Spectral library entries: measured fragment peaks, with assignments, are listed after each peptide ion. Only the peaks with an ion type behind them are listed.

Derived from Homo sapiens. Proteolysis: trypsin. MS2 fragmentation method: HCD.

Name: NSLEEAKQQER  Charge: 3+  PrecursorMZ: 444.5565
	101.072	5 immonium Q
	102.056	20 immonium E
	173.129	31 int SL-CO
	174.088	42 a2
	175.119	36 y1
	183.113	21 int SL-H2O
	184.072	9 b2-H2O
	200.140	17 int AK
	201.124	16 int SL
	202.083	28 b2
	215.139	17 int LE-CO
	231.097	5 int EE-CO
	241.082	11 int EE-H2O
	243.134	17 int LE
	259.093	10 int EE
	297.157	7 b3-H2O
	304.161	14 y2
	315.166	6 b3
	330.165	5 int SLE
	344.691	16 y5++
	371.696	7 y6-NH3++
	372.176	7 int LEE
	380.210	54 y6++
	415.191	7 y3-NH3
	432.221	38 y3
	435.726	49 y7-H2O++
	500.247	100 y8-H2O++
	509.253	74 y8++
	542.269	8 y4-H2O
	543.253	16 y4-NH3
	560.280	71 y4
	565.794	40 y9++
	609.312	24 y10++
	688.375	31 y5
	759.411	33 y6
	888.456	23 y7
	1017.497	10 y8
Estimated probability: 0.99

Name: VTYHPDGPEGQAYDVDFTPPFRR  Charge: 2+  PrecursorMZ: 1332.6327
	110.072	14 immonium H
	136.076	3 immonium Y
	175.119	22 y1
	350.146	3 int HPD
	473.251	14 a4
	501.246	17 b4
	655.368	7 y5-NH3
	672.395	9 y5
	713.325	53 b6
	770.346	4 b7
	773.443	3 y6
	834.911	5 y14++
	903.486	6 y7-NH3
	920.510	37 y7
	967.463	4 y17-H2O++
	976.469	100 y17++
	996.441	9 b9
	1018.518	3 y8-NH3
	1035.538	3 y8
	1074.001	3 y19-NH3++
	1082.505	10 y19++
	1116.592	3 y9-H2O
	1117.587	4 y9-NH3
	1134.609	24 y9
	1142.532	2 y20-NH3++
	1151.038	2 y20++
	1181.522	3 b11
	1245.561	3 b22++
	1323.626	18 precursor-H2O++
	1324.122	37 precursor-NH3++
	1530.652	21 b14
	1668.815	3 y14
	1669.818	4 y14 iso1
	1744.741	15 b16
	1933.928	3 y17-H2O
	1934.909	5 y17-NH3
	1951.937	16 y17
	1992.858	2 b18
	2147.000	2 y19-NH3
Estimated probability: 0.99

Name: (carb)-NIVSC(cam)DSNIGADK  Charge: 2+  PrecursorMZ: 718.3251
	129.102	27 y1-H2O
	130.060	5 a1
	130.086	8 y1-NH3
	147.113	21 y1
	158.056	73 b1
	243.147	21 a2
	244.093	11 int GAD
	244.130	5 y2-H2O
	262.139	9 y2
	271.140	84 b2
	333.177	6 y3
	353.184	3 b3-NH3
	370.208	15 b3
	390.197	30 y4
	503.282	11 y5
	704.358	15 y7
	819.384	11 y8
	979.413	21 y9
	1066.447	100 y10
	1165.514	30 y11
Estimated probability: 0.99